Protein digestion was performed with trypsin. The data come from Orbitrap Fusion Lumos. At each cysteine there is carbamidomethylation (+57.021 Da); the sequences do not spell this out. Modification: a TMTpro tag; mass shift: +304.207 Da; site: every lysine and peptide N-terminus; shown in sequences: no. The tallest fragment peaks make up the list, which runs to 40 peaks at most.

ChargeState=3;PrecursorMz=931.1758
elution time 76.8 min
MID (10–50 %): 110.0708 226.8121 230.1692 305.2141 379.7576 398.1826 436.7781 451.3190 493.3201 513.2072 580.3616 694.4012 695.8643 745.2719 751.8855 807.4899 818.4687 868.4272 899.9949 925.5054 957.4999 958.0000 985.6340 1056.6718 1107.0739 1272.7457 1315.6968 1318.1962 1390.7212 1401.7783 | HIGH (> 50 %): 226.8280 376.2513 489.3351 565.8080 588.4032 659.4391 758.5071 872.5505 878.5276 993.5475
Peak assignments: 451.3190 y1 +K; 580.3616 y2 +E; 694.4012 y3 +N; 807.4899 y4 +L; 878.5276 y5 +A; 993.5475 y6 +N(+0.98); 565.8080 y7(2+) +H; 1390.7212 y9 +PY; 695.8643 y9(2+); 868.4272 y12(2+) +SEE; 376.2513 b1 +A; 489.3351 b2 +L; 588.4032 b3 +V; 659.4391 b4 +A; 758.5071 b5 +V; 872.5505 b6 +N; 985.6340 b7 +L; 1056.6718 b8 +A; 1272.7457 b10 +SE; 1401.7783 b11 +E; 957.4999 b15(2+); 925.5054 parent-NH3(3+); 398.1826 int(PYH); 513.2072 int(PYHN(+0.98)); 110.0708 imm(H); 305.2141 whole tag; 958.0000 b15(2+)+i
Ranking:
1. ALVAVNLASEEPYHN(+0.98)ALNEK (near certain, 99%)
Modifications: deamidation on N15
Chemical formula: C112[13C]14H201N27[15N]4O39
Theoretical neutral mass: 2790.5049 Da
Backbone bonds with an ion: 17 of 19
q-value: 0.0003